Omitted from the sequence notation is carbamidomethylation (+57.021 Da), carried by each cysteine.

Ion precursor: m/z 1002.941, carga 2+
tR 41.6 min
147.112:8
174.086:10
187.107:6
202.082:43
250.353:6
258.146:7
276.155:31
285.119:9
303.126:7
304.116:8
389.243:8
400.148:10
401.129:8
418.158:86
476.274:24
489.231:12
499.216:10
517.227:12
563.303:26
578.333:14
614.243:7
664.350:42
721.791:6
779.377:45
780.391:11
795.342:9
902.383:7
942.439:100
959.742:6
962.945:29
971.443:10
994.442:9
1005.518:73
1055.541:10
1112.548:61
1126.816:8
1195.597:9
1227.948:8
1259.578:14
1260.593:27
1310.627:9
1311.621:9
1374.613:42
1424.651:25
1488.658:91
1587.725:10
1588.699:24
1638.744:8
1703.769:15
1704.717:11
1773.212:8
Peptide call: NSTDVNDM(ox)GIYDTSSIEK
Reliability: 99%
Mods: oxidation on M8
Chemical formula: C81H129N21O36S
Monoisotopic mass: 2003.8630 Da
Intensity explained: 72%
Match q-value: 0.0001
Neutral mass: 2003.867 Da
Explained peaks: 147.112 -> y1, 276.155 -> y2, 389.243 -> y3, 476.274 -> y4, 563.303 -> y5, 664.350 -> y6, 779.377 -> y7, 942.439 -> y8, 1055.541 -> y9, 1112.548 -> y10, 1259.578 -> y11, 1374.613 -> y12, 1488.658 -> y13, 1587.725 -> y14, 202.082 -> b2, 303.126 -> b3, 418.158 -> b4, 517.227 -> b5, 258.146 -> y2-H2O, 1424.651 -> y13-CH4SO, 1638.744 -> y15-CH4SO, 285.119 -> b3-H2O, 400.148 -> b4-H2O, 401.129 -> b4-NH3, 499.216 -> b5-H2O, 614.243 -> b6-NH3, 174.086 -> a2, 489.231 -> a5, 994.442 -> prec-NH3^2, 304.116 -> STD internal

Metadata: The biological source of the sample is Synechocystis sp. PCC 6803 substr. GT-S. The sample: treatment: BS3 chemical cross-linking. The proteins were cleaved with trypsin. Analysis was carried out on Q Exactive HF.